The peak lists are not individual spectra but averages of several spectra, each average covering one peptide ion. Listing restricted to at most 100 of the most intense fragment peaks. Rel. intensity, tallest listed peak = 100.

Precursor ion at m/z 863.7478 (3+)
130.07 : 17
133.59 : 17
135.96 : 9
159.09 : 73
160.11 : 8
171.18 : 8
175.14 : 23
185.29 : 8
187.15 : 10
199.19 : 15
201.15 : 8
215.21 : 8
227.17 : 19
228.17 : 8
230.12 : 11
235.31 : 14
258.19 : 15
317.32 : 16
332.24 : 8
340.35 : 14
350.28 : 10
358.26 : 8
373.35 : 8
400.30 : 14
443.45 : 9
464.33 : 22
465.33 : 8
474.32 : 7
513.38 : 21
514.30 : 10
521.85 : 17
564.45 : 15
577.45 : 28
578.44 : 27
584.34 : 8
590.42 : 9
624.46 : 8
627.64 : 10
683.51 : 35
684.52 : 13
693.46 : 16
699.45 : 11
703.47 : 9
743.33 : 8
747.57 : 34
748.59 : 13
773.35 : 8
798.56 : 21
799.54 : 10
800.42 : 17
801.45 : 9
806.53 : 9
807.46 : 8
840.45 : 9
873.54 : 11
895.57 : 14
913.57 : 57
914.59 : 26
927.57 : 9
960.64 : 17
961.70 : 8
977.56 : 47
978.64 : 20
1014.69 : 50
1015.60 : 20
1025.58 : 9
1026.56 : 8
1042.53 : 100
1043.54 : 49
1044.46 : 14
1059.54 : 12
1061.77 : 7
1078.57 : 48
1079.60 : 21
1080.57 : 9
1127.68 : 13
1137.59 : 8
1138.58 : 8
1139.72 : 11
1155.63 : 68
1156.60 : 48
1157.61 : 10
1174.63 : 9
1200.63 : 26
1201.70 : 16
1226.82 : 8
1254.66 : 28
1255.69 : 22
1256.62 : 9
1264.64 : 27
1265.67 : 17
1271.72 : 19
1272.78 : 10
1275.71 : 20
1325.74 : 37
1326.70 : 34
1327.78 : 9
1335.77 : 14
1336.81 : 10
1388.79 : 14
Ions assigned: b9 (1042.53); immonium W (159.09); b10 (1155.63); b8 (913.57); b9 iso1 (1043.54); y10 (1078.57); b10 iso1 (1156.60); y9 (977.56); b12 (1325.74); y7 (747.57); b12 iso1 (1326.70); b11 (1254.66); y5 (577.45); y11 (1264.64); b8 iso1 (914.59); y1 or a2 (175.14); y4 (464.33); b11 iso1 (1255.69); y10 iso1 (1079.60); y9 iso1 (978.64); b9(2+) (521.85); y11 iso1 (1265.67); b7 (800.42); y3 (317.32); y12 (1335.77); y16(2+) or b8-18 (895.57); y7 iso1 (748.59); b6 (699.45); y12 iso1 (1336.81); b3 or b6(2+) (350.28); b7 iso1 (801.45); b5 (584.34); y4 iso1 (465.33); b3-18 (332.24); b2-18 (185.29)
First choice: DSFPHDTLEIVAWTDDGLIM(+15.99)AAR, probability 99%
Modified residues: oxidation on M20 | Intensity explained: 54% | Order not shown by the fragments: D1-H5, G17-L18, A21-R23

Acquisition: Sample: Zea mays. Dissociation method: HCD. Fragment masses are of low resolution, good to about 0.5 m/z.